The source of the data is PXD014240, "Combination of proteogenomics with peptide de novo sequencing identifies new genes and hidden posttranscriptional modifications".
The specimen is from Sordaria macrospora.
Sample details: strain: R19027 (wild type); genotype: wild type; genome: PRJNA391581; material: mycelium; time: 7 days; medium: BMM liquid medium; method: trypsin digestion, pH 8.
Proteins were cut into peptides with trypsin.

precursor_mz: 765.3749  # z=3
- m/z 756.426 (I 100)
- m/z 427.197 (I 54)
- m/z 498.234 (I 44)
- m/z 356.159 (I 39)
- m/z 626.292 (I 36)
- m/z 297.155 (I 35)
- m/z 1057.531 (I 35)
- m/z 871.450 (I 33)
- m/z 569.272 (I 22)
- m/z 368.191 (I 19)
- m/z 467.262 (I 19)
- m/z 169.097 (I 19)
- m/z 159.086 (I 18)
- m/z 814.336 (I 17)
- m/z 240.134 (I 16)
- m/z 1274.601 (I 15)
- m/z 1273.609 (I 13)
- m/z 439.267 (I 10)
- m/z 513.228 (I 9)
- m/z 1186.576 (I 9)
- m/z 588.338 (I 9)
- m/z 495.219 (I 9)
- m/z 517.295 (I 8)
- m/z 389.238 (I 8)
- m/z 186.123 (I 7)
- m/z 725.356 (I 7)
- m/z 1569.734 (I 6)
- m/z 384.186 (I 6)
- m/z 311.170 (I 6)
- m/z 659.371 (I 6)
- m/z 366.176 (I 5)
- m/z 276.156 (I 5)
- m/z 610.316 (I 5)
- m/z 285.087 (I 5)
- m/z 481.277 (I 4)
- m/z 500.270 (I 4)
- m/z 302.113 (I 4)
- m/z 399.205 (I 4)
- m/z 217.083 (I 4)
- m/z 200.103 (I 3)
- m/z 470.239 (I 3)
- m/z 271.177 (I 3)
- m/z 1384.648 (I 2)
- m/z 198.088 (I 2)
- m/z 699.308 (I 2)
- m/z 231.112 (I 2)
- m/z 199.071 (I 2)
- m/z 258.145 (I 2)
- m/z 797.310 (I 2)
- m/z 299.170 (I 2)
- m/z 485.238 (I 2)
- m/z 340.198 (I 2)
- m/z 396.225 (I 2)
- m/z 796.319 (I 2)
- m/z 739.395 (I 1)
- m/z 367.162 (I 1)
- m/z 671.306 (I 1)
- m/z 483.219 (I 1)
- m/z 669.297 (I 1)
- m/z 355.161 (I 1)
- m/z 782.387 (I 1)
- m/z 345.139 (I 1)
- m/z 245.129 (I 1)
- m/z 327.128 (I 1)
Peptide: (pyro)-QFPAAAGVPAQSEWDPAAQLEK
Estimated confidence: almost certain
Close rivals: none found
PTMs: cyclisation to pyroglutamate on the N-terminus | Molecular formula: C104H152N26O33 | Theoretical neutral mass: 2293.1015 Da | Mass error: +0.6 ppm | Bond coverage: 16 of 21 | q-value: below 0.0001 | Protein match: glycogenin glucosyltransferase (SMACR_06637, A0A8S8ZK61) | Location: 513-534 | Neutral mass: 2293.103 Da
Assignments:
| m/z | ion |
|---|---|
| 169.097 | int(PA) |
| 199.071 | int(SE-H2O) |
| 200.103 | int(AQ) |
| 217.083 | int(SE) |
| 231.112 | a2 |
| 240.134 | int(PAA) |
| 245.129 | int(FP) |
| 258.145 | y2-H2O |
| 276.156 | y2 |
| 297.155 | int(PAQ) |
| 299.170 | int(AAGV) |
| 302.113 | int(WD) |
| 311.170 | int(PAAA) |
| 327.128 | int(QSE-H2O) |
| 345.139 | int(QSE) |
| 355.161 | int(DPAA) |
| 356.159 | b3 |
| 368.191 | int(PAAQ) |
| 384.186 | int(PAQS) |
| 389.238 | y3 |
| 396.225 | int(VPAQ) |
| 399.205 | a4 |
| 427.197 | b4 |
| 467.262 | int(PAAAGV) |
| 470.239 | a5 |
| 481.277 | int(PAAQL) |
| 498.234 | b5 |
| 500.270 | y4-NH3 |
| 513.228 | int(PAQSE) |
| 517.295 | y4 |
| 569.272 | b6 |
| 588.338 | y5 |
| 610.316 | int(PAAQLE) |
| 626.292 | b7 |
| 659.371 | y6 |
| 699.308 | int(PAQSEW) |
| 725.356 | b8 |
| 739.395 | y7-NH3 |
| 756.426 | y7 |
| 871.450 | y8 |
| 1057.531 | y9 |
| 1186.576 | y10 |
| 1273.609 | y11 |
| 1384.648 | y12-NH3 |
| 1569.734 | y14 |